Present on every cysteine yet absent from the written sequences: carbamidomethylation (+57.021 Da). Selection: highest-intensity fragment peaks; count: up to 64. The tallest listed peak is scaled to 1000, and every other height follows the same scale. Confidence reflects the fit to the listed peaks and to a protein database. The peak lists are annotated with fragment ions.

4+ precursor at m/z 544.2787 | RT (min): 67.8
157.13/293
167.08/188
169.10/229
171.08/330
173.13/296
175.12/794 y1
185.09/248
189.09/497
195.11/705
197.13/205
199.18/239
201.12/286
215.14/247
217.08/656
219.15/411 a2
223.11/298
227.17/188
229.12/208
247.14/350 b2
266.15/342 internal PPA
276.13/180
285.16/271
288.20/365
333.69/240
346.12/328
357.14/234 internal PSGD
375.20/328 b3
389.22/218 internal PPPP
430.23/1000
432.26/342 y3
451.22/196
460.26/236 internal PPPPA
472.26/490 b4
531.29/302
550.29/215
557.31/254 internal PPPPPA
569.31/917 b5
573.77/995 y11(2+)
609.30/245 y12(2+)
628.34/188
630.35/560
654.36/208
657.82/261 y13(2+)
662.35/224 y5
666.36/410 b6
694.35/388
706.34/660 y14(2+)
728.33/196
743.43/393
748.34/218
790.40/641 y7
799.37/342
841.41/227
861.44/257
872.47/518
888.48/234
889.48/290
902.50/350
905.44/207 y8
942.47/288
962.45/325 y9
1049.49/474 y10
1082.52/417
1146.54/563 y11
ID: VFQPPPPPPAPSGDGATEKER
Chance of being right: 99%
Modifications: none | Elemental formula: C97H148N26O31 | Monoisotopic mass: 2173.0804 Da | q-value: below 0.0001 | Protein match: Neurabin-2 (Ppp1r9b, Q6R891) | Organism: Mus musculus | Order taken from the database: V1-F2, G15-A16, T17-E18, K19-E20
Likely co-fragmented peptide: SEELSLPEGK (2+), giving 217.08 = b2, 346.12 = b3, 430.23 = y4, 630.35 = y6, 743.43 = y7, 872.47 = y8

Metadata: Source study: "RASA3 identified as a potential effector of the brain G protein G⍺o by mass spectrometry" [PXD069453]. Source species: Mus musculus. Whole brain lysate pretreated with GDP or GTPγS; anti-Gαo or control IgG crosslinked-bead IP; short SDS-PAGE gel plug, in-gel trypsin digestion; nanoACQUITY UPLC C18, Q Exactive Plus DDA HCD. Recorded for this sample: material: whole brain lysate immunoprecipitate; treatment: anti-Gαo IP, GDP; dose: 100 µM nucleotide; extract: gel plug in-gel tryptic digest. Enzyme: trypsin. Instrument: Q Exactive Plus.